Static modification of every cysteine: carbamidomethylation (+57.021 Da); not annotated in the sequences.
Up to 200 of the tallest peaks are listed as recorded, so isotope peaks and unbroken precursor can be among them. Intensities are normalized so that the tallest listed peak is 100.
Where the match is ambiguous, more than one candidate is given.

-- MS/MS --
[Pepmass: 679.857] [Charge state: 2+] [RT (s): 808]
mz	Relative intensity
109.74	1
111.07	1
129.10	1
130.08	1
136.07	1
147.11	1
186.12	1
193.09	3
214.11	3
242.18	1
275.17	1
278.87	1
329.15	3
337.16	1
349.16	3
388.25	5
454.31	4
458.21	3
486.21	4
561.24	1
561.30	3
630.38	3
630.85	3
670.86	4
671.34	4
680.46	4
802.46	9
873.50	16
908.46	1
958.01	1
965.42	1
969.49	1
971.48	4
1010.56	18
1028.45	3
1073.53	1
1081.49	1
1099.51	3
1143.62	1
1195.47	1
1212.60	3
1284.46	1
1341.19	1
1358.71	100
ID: GYQHATALEGALK 0.99
Modifications: none
Chemical formula: C60H95N17O19
Share of listed intensity explained: 79%
Bond coverage: 7 of 12
Precursor neutral mass: 1357.699 Da
Marked peaks: 136.07 (Imm-Y), 147.11 (y1), 193.09 (a2), 349.16 (b3), 388.25 (y4), 486.21 (b4), 561.30 (y11-NH3++), 630.38 (y6), 670.86 (parent-H2O++), 671.34 (parent-NH3++), 802.46 (y8), 873.50 (y9), 1010.56 (y10), 1081.49 (b11-H2O), 1099.51 (b11), 1212.60 (b12), 1358.71 (parent)

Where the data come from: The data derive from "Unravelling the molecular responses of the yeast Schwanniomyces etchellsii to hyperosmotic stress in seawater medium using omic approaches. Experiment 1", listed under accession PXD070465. Recorded for this sample: organism: Schwanniomyces etchellsii; strain: CECT 11406; material: yeast cells. Proteins were proteolysed with trypsin. Acquisition instrument: TripleTOF 6600+.